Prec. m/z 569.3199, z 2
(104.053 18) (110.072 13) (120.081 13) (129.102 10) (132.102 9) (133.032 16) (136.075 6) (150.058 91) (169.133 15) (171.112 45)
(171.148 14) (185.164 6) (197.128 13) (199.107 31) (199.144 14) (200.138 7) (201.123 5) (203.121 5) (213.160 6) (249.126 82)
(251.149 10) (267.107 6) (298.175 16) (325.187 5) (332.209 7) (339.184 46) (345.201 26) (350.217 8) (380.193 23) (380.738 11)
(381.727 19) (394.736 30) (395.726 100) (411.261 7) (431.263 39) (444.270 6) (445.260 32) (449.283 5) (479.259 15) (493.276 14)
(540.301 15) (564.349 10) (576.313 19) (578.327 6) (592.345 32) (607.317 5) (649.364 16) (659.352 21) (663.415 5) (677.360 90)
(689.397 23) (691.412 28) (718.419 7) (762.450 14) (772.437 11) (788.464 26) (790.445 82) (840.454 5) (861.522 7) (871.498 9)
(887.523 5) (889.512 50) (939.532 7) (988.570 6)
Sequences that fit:
* TPVLEHLVVM, firm
Modifications: none | Formula: C52H88N12O14S | Theoretical neutral mass: 1136.6264 Da | Intensity explained: 74% | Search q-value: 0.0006 | Taxon: Homo sapiens | Cleavage: one end was not made by the enzyme | Order taken from the database: T1-P2
Peak annotations: 150.058 is y1+ +M | 249.126 is y2+ +V | 939.532 is y8+ | 199.107 is b2+ +TP | 298.175 is b3+ +V | 411.261 is b4+ +L | 540.301 is b5+ +E | 677.360 is b6+ +H | 339.184 is b6++ | 790.445 is b7+ +L | 395.726 is b7++ | 889.512 is b8+ +V | 445.260 is b8++ | 659.352 is b6-H2O+ | 772.437 is b7-H2O+ | 871.498 is b8-H2O+ | 171.112 is a2+ | 649.364 is a6+ | 762.450 is a7+ | 861.522 is a8+ | 169.133 is internal PV-CO | 171.148 is internal VV-CO | 185.164 is internal VL-CO | 197.128 is internal PV | 199.144 is internal VV | 213.160 is internal VL | 251.149 is internal HL | 267.107 is internal EH | 350.217 is internal HLV | 380.193 is internal LEH | 449.283 is internal HLVV | 479.259 is internal VLEH | 493.276 is internal LEHL | 576.313 is internal PVLEH | 689.397 is internal PVLEHL | 104.053 is imm(M) | 110.072 is imm(H)

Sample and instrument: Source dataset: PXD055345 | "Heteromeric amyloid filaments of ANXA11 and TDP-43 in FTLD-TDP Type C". The sample was sourced from Homo sapiens. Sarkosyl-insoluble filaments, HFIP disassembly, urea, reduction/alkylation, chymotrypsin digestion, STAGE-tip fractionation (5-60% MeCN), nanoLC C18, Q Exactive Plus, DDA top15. The sample: material: prefrontal cortex, sarkosyl-insoluble filament extract; clinical group: FTLD-TDP type C; extract: sarkosyl-insoluble, chymotrypsin digest; fraction: 4. Peptides were produced with chymotrypsin as the protease. Data were collected with HCD fragmentation on Q Exactive Plus.